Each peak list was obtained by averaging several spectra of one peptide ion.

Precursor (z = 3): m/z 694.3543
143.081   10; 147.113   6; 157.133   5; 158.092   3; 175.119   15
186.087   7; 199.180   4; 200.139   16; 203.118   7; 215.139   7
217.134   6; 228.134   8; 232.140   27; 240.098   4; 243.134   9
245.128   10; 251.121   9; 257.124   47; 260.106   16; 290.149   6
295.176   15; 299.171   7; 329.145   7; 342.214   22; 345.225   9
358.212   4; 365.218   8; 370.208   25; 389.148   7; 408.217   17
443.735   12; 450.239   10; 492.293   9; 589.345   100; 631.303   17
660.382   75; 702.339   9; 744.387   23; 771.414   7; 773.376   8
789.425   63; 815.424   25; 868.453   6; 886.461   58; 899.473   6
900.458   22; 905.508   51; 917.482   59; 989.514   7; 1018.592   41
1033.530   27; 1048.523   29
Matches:
#1 GTSKGEAIAAFMQEAPFIGR	very high
Monoisotopic mass: 2080.0412 Da; Protein: Trehalose-6-phosphate phosphatase (otsB, P31678); Order not fixed by the main ion series: G1-A7
Ion assignments: 143.081 = int AA; 158.092 = y(1)-17; 175.119 = y(1); 217.134 = int PF-28; 232.140 = y(2); 245.128 = int PF; 260.106 = int MQ; 290.149 = int AAF; 295.176 = y(5)^2; 329.145 = int QEA; 345.225 = y(3); 358.212 = int PFI; 389.148 = int MQE; 408.217 = b(9)^2; 443.735 = b(10)^2; 450.239 = y(8)-18^2; 492.293 = y(4); 589.345 = y(5); 631.303 = b(7); 660.382 = y(6); 702.339 = b(14)-18^2; 744.387 = b(8); 771.414 = y(7)-18; 789.425 = y(7); 815.424 = b(9); 868.453 = b(10)-18; 886.461 = b(10); 899.473 = y(8)-18; 900.458 = y(8)-17; 917.482 = y(8); 1033.530 = b(11); 1048.523 = y(9)

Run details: The sample comes from Escherichia coli. The technique used to fragment the peptides was HCD.